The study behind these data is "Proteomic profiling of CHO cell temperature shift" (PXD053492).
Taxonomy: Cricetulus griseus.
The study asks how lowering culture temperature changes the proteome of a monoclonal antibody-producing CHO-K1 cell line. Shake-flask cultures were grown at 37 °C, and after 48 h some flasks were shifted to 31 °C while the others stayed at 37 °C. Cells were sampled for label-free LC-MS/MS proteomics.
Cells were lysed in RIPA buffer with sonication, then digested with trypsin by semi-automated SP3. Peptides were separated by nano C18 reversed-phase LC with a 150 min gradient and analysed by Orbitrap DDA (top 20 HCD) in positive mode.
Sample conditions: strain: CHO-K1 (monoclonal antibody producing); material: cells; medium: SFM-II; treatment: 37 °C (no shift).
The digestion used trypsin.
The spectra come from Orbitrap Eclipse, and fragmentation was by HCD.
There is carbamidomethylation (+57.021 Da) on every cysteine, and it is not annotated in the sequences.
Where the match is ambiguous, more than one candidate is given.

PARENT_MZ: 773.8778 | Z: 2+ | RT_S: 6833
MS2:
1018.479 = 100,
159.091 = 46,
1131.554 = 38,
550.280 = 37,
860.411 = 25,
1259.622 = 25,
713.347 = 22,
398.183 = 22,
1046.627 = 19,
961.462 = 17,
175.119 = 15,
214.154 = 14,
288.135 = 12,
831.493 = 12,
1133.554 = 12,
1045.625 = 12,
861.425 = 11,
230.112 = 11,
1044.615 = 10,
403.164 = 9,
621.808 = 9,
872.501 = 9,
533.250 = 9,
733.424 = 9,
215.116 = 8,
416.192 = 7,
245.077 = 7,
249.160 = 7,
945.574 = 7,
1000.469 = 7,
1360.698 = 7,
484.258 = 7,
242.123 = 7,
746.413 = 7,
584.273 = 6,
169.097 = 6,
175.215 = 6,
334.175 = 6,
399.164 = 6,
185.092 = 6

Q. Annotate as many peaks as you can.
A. y1 = 175.119; y4 = 550.280; y5 = 713.347; y6 = 860.411; y7 = 961.462; y8 = 1018.479; y9 = 1131.554; y10 = 1259.622; b2 = 288.135; b3 = 416.192; y4-17 = 533.250; y8-18 = 1000.469; b3-18 = 398.183; b3-17 = 399.164; internal TQ = 230.112; Imm-W = 159.091

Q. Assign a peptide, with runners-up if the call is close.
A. WTQLGTFYPFMR, confident, 99%

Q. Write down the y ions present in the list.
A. y1, y4, y5, y6, y7, y8, y9 and y10.

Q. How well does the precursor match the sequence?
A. The calculated m/z equals 773.8792; accordingly, the error equals -1.8 ppm.